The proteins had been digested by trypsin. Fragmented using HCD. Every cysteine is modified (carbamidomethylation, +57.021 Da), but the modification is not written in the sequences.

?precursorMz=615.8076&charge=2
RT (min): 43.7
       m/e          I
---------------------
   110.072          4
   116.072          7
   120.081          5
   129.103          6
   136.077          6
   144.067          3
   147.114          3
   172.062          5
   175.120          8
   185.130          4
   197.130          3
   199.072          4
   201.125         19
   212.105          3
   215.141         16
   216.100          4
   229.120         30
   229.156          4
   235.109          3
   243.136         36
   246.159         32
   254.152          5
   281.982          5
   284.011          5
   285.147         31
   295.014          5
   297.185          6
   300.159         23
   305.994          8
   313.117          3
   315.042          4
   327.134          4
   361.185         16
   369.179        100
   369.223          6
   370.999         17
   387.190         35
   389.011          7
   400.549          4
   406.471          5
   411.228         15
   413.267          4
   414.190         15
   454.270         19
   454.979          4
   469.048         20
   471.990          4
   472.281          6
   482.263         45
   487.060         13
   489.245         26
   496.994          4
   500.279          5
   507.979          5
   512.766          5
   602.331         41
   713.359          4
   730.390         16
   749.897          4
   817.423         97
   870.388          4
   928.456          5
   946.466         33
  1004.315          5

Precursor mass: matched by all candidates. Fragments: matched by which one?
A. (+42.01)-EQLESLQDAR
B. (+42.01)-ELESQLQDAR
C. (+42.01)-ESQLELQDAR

The answer is (+42.01)-ELESQLQDAR, option B. Series b and y, matched ions: 6 for A, 11 for B and 6 for C.

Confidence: 0.99
Assignments: 175.120 y1+ | 246.159 y2+ | 361.185 y3+ | 489.245 y4+ | 602.331 y5+ | 730.390 y6+ | 817.423 y7+ | 946.466 y8+ | 172.062 b1+ | 285.147 b2+ | 414.190 b3+ | 713.359 y6-NH3+ | 928.456 y8-H2O+ | 144.067 a1+